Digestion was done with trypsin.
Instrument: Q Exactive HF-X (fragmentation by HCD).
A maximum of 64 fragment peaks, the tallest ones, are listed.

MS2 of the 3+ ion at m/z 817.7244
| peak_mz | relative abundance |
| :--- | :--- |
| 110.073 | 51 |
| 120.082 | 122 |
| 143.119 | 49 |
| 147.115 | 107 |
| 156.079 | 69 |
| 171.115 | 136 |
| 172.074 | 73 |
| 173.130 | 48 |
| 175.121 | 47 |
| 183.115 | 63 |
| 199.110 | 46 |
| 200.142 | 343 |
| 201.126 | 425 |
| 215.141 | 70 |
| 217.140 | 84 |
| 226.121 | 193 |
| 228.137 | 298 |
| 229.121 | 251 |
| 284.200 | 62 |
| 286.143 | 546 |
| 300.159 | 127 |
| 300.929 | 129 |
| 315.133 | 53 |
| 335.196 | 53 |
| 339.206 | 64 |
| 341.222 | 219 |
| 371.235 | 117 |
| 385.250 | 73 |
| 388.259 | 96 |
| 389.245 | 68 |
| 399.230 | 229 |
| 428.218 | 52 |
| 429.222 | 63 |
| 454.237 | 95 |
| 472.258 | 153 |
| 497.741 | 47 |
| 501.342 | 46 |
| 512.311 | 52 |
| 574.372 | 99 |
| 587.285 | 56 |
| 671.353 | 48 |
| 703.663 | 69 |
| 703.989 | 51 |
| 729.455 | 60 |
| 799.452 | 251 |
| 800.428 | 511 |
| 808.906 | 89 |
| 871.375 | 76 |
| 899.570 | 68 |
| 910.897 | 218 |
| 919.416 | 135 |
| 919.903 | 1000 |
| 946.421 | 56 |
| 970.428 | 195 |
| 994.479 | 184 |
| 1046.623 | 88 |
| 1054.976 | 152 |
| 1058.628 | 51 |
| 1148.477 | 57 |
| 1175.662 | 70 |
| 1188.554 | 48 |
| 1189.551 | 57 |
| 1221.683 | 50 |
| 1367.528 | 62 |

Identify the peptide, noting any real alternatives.
#1 DIGLLTPPDFSFSDTEEN(deam)HSTK (confident, 99%)

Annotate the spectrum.
* 110.07 = immonium H
* 120.08 = immonium F
* 143.12 = internal IG-28
* 147.12 = y1
* 171.12 = internal IG
* 199.11 = internal TP
* 201.13 = a2
* 215.14 = internal LT
* 229.12 = b2
* 284.20 = internal IGL
* 286.14 = b3
* 335.20 = y3
* 371.24 = a4
* 385.25 = internal GLLT
* 399.23 = b4
* 472.26 = y4
* 512.31 = b5
* 587.29 = y5
* 871.38 = y15(2+)
* 910.90 = y16-18(2+)
* 919.90 = y16(2+)
* 946.42 = y8
* 970.43 = y17(2+)
* 1148.48 = y10

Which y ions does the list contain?
y1, y3, y4, y5, y8, y10, y15, y16 and y17.

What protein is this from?
NAD(P)H-hydrate epimerase (nnrE, A0A9Q3SY83, Leuconostoc gasicomitatum), residues 200 to 221.